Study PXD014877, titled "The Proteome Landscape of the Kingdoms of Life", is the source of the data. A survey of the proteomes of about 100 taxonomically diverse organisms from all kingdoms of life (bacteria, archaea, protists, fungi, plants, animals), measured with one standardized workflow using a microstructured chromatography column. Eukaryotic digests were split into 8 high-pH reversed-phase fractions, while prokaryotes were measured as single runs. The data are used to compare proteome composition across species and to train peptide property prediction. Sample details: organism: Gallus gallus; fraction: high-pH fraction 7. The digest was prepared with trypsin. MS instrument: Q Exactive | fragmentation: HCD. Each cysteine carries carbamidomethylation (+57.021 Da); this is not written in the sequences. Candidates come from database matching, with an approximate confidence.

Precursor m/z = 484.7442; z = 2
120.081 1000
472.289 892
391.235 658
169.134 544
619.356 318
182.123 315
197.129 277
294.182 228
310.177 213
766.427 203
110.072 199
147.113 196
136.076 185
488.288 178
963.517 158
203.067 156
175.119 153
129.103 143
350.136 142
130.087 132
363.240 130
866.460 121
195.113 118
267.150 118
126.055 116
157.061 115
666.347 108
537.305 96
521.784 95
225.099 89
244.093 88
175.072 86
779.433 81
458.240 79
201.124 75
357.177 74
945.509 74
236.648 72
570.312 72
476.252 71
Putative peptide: SDFFPSLR
Match probability: 98%
Modifications: none
Chemical formula: C45H65N11O13
Mass error: -2.6 ppm
Cleavages seen: 4 of 7
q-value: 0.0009
From protein: TLC domain-containing protein 1 (TLCD1, F1NZP5)
Position in protein: 229-236
Neutral mass: 967.474 Da
Residues the ladder does not order: S1-D2, P5-L7
Peak assignments:
120.081 1000 imm. F
472.289 892 y4
391.235 658 none
169.134 544 none
619.356 318 y5
182.123 315 none
197.129 277 none
294.182 228 none
310.177 213 none
766.427 203 y6
110.072 199 none
147.113 196 none
136.076 185 none
488.288 178 none
963.517 158 none
203.067 156 b2
175.119 153 y1
129.103 143 none
350.136 142 b3
130.087 132 none
363.240 130 none
866.460 121 none
195.113 118 none
267.150 118 none
126.055 116 none
157.061 115 none
666.347 108 none
537.305 96 none
521.784 95 none
225.099 89 none
244.093 88 none
175.072 86 a2
779.433 81 none
458.240 79 none
201.124 75 none
357.177 74 none
945.509 74 none
236.648 72 y4²⁺
570.312 72 none
476.252 71 none